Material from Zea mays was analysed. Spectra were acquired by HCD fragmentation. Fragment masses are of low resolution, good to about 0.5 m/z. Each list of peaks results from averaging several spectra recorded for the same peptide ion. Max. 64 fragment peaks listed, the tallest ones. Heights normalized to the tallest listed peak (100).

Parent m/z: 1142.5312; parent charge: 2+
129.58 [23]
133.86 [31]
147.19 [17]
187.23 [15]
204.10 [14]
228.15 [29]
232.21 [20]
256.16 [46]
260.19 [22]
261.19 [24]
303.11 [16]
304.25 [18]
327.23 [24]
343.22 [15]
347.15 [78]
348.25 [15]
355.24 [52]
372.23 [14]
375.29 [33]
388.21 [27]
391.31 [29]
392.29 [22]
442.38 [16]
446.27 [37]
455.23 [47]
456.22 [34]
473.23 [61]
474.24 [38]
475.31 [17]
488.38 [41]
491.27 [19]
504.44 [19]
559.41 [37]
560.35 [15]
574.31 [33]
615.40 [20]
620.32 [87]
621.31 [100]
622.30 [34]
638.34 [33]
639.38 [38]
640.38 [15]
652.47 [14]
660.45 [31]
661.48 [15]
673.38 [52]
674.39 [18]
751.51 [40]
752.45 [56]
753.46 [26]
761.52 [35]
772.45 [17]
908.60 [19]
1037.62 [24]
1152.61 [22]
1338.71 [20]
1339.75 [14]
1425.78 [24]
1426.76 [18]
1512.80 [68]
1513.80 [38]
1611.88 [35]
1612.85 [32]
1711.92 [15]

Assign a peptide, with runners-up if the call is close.
1) DAC(+57.02)VQVVSSWDEFTTALNNK - very strong, 99%

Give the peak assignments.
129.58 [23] unassigned
133.86 [31] unassigned
147.19 [17] y1+
187.23 [15] b2+
204.10 [14] unassigned
228.15 [29] unassigned
232.21 [20] unassigned
256.16 [46] unassigned
260.19 [22] unassigned
261.19 [24] y2+
303.11 [16] unassigned
304.25 [18] unassigned
327.23 [24] unassigned
343.22 [15] unassigned
347.15 [78] b3+
348.25 [15] unassigned
355.24 [52] unassigned
372.23 [14] unassigned
375.29 [33] y3+
388.21 [27] unassigned
391.31 [29] unassigned
392.29 [22] unassigned
442.38 [16] unassigned
446.27 [37] b4+
455.23 [47] unassigned
456.22 [34] unassigned
473.23 [61] unassigned
474.24 [38] unassigned
475.31 [17] unassigned
488.38 [41] y4+
491.27 [19] unassigned
504.44 [19] unassigned
559.41 [37] y5+
560.35 [15] y5+ isotope
574.31 [33] b5+
615.40 [20] unassigned
620.32 [87] unassigned
621.31 [100] unassigned
622.30 [34] unassigned
638.34 [33] unassigned
639.38 [38] unassigned
640.38 [15] unassigned
652.47 [14] unassigned
660.45 [31] y6+
661.48 [15] y6+ isotope
673.38 [52] b6+
674.39 [18] b6+ isotope
751.51 [40] unassigned
752.45 [56] unassigned
753.46 [26] unassigned
761.52 [35] y7+
772.45 [17] b7+
908.60 [19] y8+
1037.62 [24] y9+
1152.61 [22] y10+
1338.71 [20] y11+
1339.75 [14] y11+ isotope
1425.78 [24] y12+
1426.76 [18] y12+ isotope
1512.80 [68] y13+
1513.80 [38] y13+ isotope
1611.88 [35] y14+
1612.85 [32] y14+ isotope
1711.92 [15] unassigned

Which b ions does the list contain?
b2, b3, b4, b5, b6 and b7.

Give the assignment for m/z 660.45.
m/z: 660.45 | Ion: y6+ | Description: the last 6 residues (TALNNK), charge 1+

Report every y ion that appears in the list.
y1, y2, y3, y4, y5, y6, y7, y8, y9, y10, y11, y12, y13 and y14.